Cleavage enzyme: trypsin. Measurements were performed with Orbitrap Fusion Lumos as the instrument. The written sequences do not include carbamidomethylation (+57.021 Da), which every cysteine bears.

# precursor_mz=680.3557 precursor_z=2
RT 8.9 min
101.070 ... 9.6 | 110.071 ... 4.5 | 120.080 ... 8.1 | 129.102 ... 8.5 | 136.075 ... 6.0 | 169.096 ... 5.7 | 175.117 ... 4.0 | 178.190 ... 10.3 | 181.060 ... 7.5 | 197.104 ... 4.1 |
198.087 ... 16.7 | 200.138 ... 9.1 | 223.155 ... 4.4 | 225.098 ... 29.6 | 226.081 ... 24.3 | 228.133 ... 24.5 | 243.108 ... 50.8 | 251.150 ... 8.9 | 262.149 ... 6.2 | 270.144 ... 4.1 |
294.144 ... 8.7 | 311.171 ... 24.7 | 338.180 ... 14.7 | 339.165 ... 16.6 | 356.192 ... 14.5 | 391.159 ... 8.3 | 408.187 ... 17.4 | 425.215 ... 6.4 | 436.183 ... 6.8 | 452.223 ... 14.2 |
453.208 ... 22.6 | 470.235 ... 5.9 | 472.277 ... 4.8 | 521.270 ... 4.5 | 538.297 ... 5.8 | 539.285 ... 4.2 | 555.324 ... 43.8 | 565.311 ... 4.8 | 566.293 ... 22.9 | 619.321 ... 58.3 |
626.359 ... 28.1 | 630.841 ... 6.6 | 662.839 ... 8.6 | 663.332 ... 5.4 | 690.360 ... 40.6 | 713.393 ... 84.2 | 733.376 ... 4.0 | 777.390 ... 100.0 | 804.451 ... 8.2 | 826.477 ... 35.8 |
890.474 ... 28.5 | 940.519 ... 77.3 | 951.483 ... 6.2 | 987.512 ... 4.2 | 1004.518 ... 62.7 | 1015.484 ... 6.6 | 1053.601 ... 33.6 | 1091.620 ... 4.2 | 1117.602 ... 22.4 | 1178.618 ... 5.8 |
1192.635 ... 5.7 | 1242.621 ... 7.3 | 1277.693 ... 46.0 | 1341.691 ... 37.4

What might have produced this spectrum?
{"QNINLSAPIM[+15.9949]SR": "secure, 99%"}

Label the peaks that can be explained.
101.07 [a(1)], 169.10 [int. AP], 175.12 [y(1)], 200.14 [int. NI-CO], 225.10 [b(2)-H2O], 226.08 [b(2)-NH3], 228.13 [int. NI], 243.11 [b(2)], 262.15 [y(2)], 338.18 [b(3)-H2O], 339.17 [b(3)-NH3], 356.19 [b(3)], 452.22 [b(4)-H2O], 453.21 [b(4)-NH3], 470.24 [b(4)], 555.32 [y(5)-CH4SO], 565.31 [b(5)-H2O], 566.29 [b(5)-NH3], 619.32 [y(5)], 626.36 [y(6)-CH4SO], 690.36 [y(6)], 713.39 [y(7)-CH4SO], 777.39 [y(7)], 826.48 [y(8)-CH4SO], 890.47 [y(8)], 940.52 [y(9)-CH4SO], 1004.52 [y(9)], 1053.60 [y(10)-CH4SO], 1117.60 [y(10)]

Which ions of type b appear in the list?
b2, b3 and b4.

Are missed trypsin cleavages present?
None.

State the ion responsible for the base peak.
The signal at m/z 777.390 is annotated y(7): the last 7 residues (SAPIMSR), charge 1+.